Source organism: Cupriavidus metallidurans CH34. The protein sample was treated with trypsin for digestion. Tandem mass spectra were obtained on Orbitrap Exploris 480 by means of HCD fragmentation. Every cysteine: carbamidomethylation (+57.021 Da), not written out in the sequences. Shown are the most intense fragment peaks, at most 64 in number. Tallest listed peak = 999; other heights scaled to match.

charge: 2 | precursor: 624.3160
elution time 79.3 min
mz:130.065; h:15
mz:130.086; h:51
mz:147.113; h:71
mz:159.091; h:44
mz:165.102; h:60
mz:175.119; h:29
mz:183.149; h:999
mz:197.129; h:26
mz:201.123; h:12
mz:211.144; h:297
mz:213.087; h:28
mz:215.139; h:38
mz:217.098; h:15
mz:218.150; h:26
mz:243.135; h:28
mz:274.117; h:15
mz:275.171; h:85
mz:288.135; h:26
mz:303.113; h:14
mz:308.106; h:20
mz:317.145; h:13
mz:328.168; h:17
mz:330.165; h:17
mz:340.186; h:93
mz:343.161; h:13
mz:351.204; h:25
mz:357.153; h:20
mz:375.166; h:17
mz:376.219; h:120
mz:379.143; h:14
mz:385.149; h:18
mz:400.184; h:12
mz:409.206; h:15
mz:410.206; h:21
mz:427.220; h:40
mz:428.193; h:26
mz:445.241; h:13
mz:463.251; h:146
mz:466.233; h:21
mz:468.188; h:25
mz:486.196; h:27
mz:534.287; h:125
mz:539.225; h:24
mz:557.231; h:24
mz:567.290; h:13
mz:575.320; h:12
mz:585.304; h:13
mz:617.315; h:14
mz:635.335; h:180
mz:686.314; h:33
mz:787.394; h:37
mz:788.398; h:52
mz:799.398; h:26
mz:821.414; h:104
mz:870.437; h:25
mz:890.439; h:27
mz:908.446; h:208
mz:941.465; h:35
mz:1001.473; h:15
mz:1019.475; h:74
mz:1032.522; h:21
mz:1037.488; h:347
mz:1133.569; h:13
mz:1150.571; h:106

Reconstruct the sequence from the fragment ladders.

The precursor, m/z 624.3160 with charge state 2+, has neutral mass 1246.617 Da.

y-ion series, C-terminus onward, starting at 19.018 (water plus a proton):
y1 147.113: +128.095 = K
y2 218.150: +71.037 = A
y3 275.171: +57.021 = G
y4 376.219: +101.048 = T
y5 463.251: +87.032 = S
y6 534.287: +71.036 = A
y7 635.335: +101.048 = T
y8 821.414: +186.079 = W
y9 908.446: +87.032 = S
y10 1037.488: +129.042 = E
y11 1150.571: +113.083 = L/I
MH+ minus the last y ion: 97.05 = P

b ions, from the N-terminus, starting at a proton (1.007):
b2 211.144: +210.137 = maybe L/I + P; order not shown
b3 340.186: +129.042 = E
b4 427.220: +87.034 = S

The sequence assigned to this spectrum is PIESWTASTGAK, and its computed mass is 1246.619 Da. The mass differences alone cannot distinguish L from I.

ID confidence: 99%
Annotation: 130.09 y1-NH3 | 147.11 y1 | 159.09 imm. W | 183.15 a2 | 201.12 y2-NH3 | 211.14 b2 | 215.14 internal IE-CO | 218.15 y2 | 243.14 internal IE | 274.12 internal SW | 275.17 y3 | 288.14 internal WT | 317.15 internal ASTG | 330.17 internal IES | 340.19 b3 | 357.15 internal SWT-H2O | 375.17 internal SWT | 376.22 y4 | 409.21 b4-H2O | 427.22 b4 | 445.24 y5-H2O | 463.25 y5 | 534.29 y6 | 635.34 y7 | 821.41 y8 | 890.44 y9-H2O | 908.45 y9 | 1019.48 y10-H2O | 1037.49 y10 | 1150.57 y11